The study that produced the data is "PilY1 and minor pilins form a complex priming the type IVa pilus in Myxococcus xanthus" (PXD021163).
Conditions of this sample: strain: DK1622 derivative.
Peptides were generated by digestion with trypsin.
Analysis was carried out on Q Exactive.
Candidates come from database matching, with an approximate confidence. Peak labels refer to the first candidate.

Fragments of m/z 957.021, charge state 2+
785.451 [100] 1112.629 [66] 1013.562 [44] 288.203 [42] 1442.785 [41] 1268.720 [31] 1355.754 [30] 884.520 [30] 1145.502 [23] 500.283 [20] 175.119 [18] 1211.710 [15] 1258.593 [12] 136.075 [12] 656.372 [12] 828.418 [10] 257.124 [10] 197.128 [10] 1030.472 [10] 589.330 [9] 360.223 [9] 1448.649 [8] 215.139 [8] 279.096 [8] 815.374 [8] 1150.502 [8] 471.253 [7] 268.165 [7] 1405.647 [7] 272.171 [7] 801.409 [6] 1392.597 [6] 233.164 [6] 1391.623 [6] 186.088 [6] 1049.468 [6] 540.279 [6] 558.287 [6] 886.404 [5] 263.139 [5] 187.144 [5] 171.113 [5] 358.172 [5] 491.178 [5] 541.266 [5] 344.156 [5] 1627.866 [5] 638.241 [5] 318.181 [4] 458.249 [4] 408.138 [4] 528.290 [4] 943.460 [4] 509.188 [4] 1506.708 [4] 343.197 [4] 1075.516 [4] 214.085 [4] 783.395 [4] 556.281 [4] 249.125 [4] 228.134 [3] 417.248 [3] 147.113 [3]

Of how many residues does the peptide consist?
A total of 19 residues.

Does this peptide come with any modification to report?
No.

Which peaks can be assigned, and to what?
175.119 y1, 288.203 y2, 417.248 y3, 589.330 y5, 785.451 y7, 884.520 y8, 1013.562 y9, 1112.629 y10, 1211.710 y11, 1268.720 y12, 1355.754 y13, 1442.785 y14, 1627.866 y16, 215.139 b2, 343.197 b4, 471.253 b5, 558.287 b6, 801.409 b9, 197.128 b2-H2O, 268.165 b3-H2O, 540.279 b6-H2O, 541.266 b6-NH3, 783.395 b9-H2O, 187.144 a2, 186.088 GQ internal, 257.124 AGQ internal, 344.156 AGQS internal, 358.172 TAGQ internal

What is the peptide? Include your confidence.
LTAGQSSGVVEVPVTAELR
Certainty: 99%
Likely interfering peptide: YDETFIDSDGDGVPDIR, charge 2, m/z 957.42; its peaks: 279.096 b2, 408.138 b3, 500.283 y4, 509.188 b4, 656.372 y6, 828.418 y8, 1145.502 y11, 1258.593 y12, 1506.708 y14